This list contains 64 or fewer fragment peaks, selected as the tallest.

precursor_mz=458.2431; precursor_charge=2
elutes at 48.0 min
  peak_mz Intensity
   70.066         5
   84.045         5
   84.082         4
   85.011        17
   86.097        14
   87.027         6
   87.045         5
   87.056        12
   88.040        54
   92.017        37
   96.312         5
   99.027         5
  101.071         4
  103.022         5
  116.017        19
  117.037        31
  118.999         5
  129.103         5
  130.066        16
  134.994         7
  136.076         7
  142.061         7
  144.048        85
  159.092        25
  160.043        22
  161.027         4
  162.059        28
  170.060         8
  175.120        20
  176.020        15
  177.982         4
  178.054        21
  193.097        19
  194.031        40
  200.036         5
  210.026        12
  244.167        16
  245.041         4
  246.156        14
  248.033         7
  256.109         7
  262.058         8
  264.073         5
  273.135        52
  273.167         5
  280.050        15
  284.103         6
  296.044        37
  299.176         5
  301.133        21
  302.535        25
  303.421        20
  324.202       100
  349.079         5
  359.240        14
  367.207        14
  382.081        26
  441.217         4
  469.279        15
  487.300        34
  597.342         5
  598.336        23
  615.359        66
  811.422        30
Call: NWQQIAR
Estimated probability: 0.99
Calculated monoisotopic mass: 914.4722 Da
Backbone bonds with an ion: 5 of 6
From protein: SHSP domain-containing protein (Dvir\GJ11476, B4LGT2)
Location: 41-47
Species: Drosophila virilis
Neutral mass: 914.472 Da
Fragment ions:
- Imm-Q-NH3, 84.05
- Imm-L/I, 86.10
- a1, 87.06
- Imm-Q, 101.07
- Imm-W, 159.09
- y1, 175.12
- y2, 246.16
- a2, 273.14
- b2-NH3, 284.10
- b2, 301.13
- y3, 359.24
- y4, 487.30
- y5-NH3, 598.34
- y5, 615.36

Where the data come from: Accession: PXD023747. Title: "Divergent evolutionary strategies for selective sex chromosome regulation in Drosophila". Sample species: Drosophila virilis. Sample conditions: treatment: FLAG pull-down of MSL2vir-FLAG; extract: anti-FLAG affinity purification, on-bead tryptic digest. Proteins were proteolysed with trypsin. Data were collected with HCD fragmentation on Q Exactive HF.